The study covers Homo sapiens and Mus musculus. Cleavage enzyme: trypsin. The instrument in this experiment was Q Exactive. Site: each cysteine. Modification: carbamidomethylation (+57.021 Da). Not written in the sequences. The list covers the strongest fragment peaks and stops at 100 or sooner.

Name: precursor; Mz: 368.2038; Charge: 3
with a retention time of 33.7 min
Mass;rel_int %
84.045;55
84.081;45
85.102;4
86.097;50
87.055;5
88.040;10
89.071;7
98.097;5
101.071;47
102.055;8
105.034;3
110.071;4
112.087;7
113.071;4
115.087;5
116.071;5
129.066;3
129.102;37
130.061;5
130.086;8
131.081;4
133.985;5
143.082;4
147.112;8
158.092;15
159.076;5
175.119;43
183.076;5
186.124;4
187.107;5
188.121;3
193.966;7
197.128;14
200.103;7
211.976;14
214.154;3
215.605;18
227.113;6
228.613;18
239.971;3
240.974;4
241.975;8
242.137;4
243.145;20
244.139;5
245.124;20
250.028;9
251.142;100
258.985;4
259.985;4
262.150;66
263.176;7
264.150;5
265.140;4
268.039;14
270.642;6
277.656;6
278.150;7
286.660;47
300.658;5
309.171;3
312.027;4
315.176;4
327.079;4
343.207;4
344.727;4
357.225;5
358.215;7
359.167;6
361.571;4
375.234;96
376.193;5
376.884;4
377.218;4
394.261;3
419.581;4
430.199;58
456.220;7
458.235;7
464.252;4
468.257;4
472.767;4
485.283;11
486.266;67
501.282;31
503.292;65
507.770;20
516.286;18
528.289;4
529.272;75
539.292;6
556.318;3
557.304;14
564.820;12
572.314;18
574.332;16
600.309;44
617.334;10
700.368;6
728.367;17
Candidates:
  ASRDVAQLSR (near certain)
Modified residues: none; Molecular formula: C44H79N17O16; Calculated monoisotopic mass: 1101.5891 Da; Explained intensity: 61%; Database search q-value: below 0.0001; Protein: Regulator of microtubule dynamics protein 1 (RMDN1, Q96DB5); Protein's organism: Homo sapiens; Neutral mass: 1101.590 Da; Residues the ladder does not order: none
Annotated peaks: 375.234 [y3], 529.272 [b5], 486.266 [y4-17], 262.150 [y2], 503.292 [y4], 430.199 [b4], 84.045 [imm Q-17], 86.097 [imm L/I], 101.071 [imm Q], 600.309 [b6], 175.119 [y1], 507.770 [y9-17^2+], 245.124 [y2-17], 243.145 [y4-18^2+], 572.314 [a6], 516.286 [y9^2+], 215.605 [b4^2+], 728.367 [b7], 574.332 [y5], 158.092 [b3^2+], 557.304 [y5-17], 485.283 [y4-18], 88.040 [imm D], 112.087 [imm R-17], 200.103 [int(AQ)], 458.235 [int(SRDV)], 700.368 [a7], 359.167 [int(SRD)], 357.225 [y3-18], 300.658 [b6^2+], 244.139 [y2-18], 159.076 [b2], 315.176 [b3], 464.252 [y8-17^2+], 472.767 [y8^2+], 265.140 [b5^2+], 131.081 [a2], 556.318 [y5-18], 188.121 [y3^2+]